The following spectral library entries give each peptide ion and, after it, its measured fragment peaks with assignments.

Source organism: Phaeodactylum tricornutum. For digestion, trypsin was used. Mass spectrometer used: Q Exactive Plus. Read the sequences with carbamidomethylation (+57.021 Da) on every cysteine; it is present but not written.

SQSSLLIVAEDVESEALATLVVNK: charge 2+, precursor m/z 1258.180
177.272	225	?
201.123	226	int(SL)
216.096	752	b2
261.156	313	y2
314.207	237	int(SLL)
360.222	606	y3
372.150	225	b4-H2O
401.237	458	int(SSLL)
459.292	388	y4
467.225	485	?
485.233	842	b5-H2O
503.250	266	b5
514.326	331	?
572.372	310	y5
598.317	999	b6-H2O
599.310	314	b6-NH3
616.328	353	b6
673.425	802	y6
694.365	223	?
711.403	246	b7-H2O
719.490	234	?
729.409	244	b7
744.458	767	y7
916.405	248	?
928.577	294	y9
1145.691	265	?
1687.869	844	y16
1688.100	87	?
1698.873	238	?
1786.926	969	y17
1787.692	105	?
1901.003	302	?
2110.951	237	?
Match confidence: 99%

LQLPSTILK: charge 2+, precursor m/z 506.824
72.081	168	?
74.060	37	immonium T
84.045	82	immonium Q-NH3
84.081	99	immonium K-NH3
86.096	999	immonium L/I
102.055	63	?
104.053	54	?
110.071	78	?
120.080	438	?
129.101	124	y1-H2O
130.085	44	y1-NH3
131.117	209	?
136.075	104	?
143.117	105	?
147.112	97	y1
173.127	42	?
175.118	95	?
197.127	35	?
201.122	45	?
214.153	57	a2
225.122	106	b2-NH3
233.162	39	?
242.148	337	b2
260.195	44	y2
261.158	35	?
267.147	58	?
268.128	42	int(PST-H2O)
286.138	44	int(PST)
329.707	34	y6(2+)
371.228	47	?
381.211	49	?
399.221	72	int(LPST)
445.712	164	?
484.311	38	?
512.306	49	int(PSTIL)
592.307	79	?
658.410	195	y6
716.402	49	?
717.403	88	?
771.491	114	y7
Match confidence: 98%

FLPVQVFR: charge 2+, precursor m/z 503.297
70.066	653	immonium P
72.081	240	immonium V
74.060	40	?
84.045	57	immonium Q-NH3
84.081	101	?
86.097	999	immonium L/I
101.071	73	immonium Q
102.055	50	?
110.071	53	?
120.080	930	immonium F
129.102	110	?
130.086	42	?
136.075	167	?
143.117	88	?
147.112	56	?
158.092	41	y1-NH3
159.091	43	?
169.133	487	int(PV-CO)
175.118	220	y1
177.102	75	?
197.128	181	int(PV)
199.180	45	?
200.138	137	int(VQ-CO)
228.133	49	int(VQ)
233.164	527	a2
261.158	69	b2
299.061	80	?
305.159	54	y2-NH3
322.187	50	y2
325.185	144	int(PVQ)
373.219	195	y6(2+)
421.254	100	y3
424.251	46	int(PVQV)
531.299	42	y4-H2O
532.285	57	y4-NH3
537.277	45	?
549.311	481	y4
648.379	243	y5
650.362	57	?
745.431	656	y6
Match confidence: 99%

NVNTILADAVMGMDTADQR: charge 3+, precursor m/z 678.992
143.118	124	?
147.112	391	?
159.091	277	?
169.097	98	?
173.128	531	?
175.119	654	y1
183.149	113	?
185.165	89	?
186.123	360	a2
197.127	90	?
200.139	96	?
201.123	926	?
204.134	190	?
214.117	209	b2
229.118	273	?
244.165	217	?
246.181	202	?
275.170	233	?
286.144	113	?
300.154	109	int(LAD)
303.177	999	y2
316.150	91	?
357.213	116	?
411.196	90	b4-H2O
489.247	114	y4
524.283	180	b5-H2O
560.339	299	?
590.288	305	y5
635.374	256	?
669.816	98	?
670.370	202	?
673.422	224	?
705.320	280	y6
836.360	224	y7
841.440	88	b8
891.404	240	?
893.377	743	y8
912.486	100	b9
1024.418	472	y9
1128.565	235	?
Match confidence: 99%

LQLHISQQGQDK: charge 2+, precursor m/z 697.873
101.071	180	immonium Q
102.055	152	?
110.071	662	immonium H
120.081	166	?
127.050	93	?
129.102	886	y1-H2O
130.086	222	y1-NH3
131.117	277	?
136.075	228	?
147.112	418	y1
159.076	76	?
175.118	204	?
183.076	204	?
199.179	71	?
204.133	149	?
217.081	86	?
223.155	324	int(LH-CO)
225.122	233	b2-NH3
226.118	74	?
242.149	999	b2
244.129	76	y2-H2O
251.149	394	int(LH)
262.139	279	y2
273.120	83	?
346.209	78	?
355.232	155	b3
364.233	146	int(LHI)
407.202	71	?
447.217	301	y4
464.293	146	a4
492.293	409	b4
520.758	537	y9(2+)
577.299	174	y10(2+)
605.375	83	b5
632.325	153	y11-H2O(2+)
703.336	71	y6
790.363	717	y7
903.451	657	y8
1040.510	494	y9
1153.589	277	y10
Match confidence: 99%

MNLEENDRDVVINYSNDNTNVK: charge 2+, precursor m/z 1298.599
216.096	215	int(NT)
246.089	359	b2
246.180	187	y2
343.196	129	y3-NH3
359.172	134	b3
360.221	426	y3
461.270	309	y4
558.284	122	y5-NH3
575.311	685	y5
690.341	192	y6
804.381	206	y7
875.935	180	y15(2+)
891.414	414	y8
1020.435	139	?
1054.472	264	y9
1117.453	493	b9
1151.496	127	y10-NH3
1168.519	492	y10
1176.551	147	?
1188.537	129	?
1216.523	430	b10
1281.592	505	y11
1287.595	270	a11
1289.604	244	?
1290.090	736	precursor-NH3(2+)
1315.589	791	b11
1380.666	139	y12
1400.679	402	a12
1428.671	999	b12
1479.734	124	y13
1542.713	524	b13
1677.783	264	a14
1705.776	391	b14
1750.861	122	y15
1792.822	152	b15
1906.843	174	b16
2021.891	490	b17
2023.841	177	?
2136.904	151	?
2237.990	116	?
Match confidence: 99%